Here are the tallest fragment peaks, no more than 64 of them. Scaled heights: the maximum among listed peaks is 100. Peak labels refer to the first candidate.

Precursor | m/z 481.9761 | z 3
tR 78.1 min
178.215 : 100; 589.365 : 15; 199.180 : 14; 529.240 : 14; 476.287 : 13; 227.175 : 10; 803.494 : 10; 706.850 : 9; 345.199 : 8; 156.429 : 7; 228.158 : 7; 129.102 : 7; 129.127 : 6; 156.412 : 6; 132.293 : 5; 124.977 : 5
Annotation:
- y3, 476.29
- y4, 589.37
- y6, 803.49
- b2, 227.18
- y1-H2O, 129.10
- a2, 199.18
Candidates:
#1 LLLSTLTLLSK[GG]K | 90%
PTMs: a diglycine remnant of ubiquitin on K11 | Formula: C66H122N16O19 | Calculated monoisotopic mass: 1442.9072 Da | Mass error: -0.5 ppm | Backbone bonds with an ion: 4 of 11 | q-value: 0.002 | Source protein: Glucosamine 6-phosphate N-acetyltransferase (GNPNAT1, Q96EK6) | Position in protein: 136-147 | Taxon: Homo sapiens | Order taken from the database: L3-L6, T7-L8, S10-K12

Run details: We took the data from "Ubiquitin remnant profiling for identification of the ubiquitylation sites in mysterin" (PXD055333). Sample organism: Homo sapiens. Experimental condition: strain: HEK293T; material: cells; genotype: mysterin RZ finger mutant (H4509A) overexpression; extract: K-ε-GG ubiquitin remnant peptide enrichment. The protein sample was treated with trypsin for digestion. Setup: Orbitrap Fusion Lumos, HCD.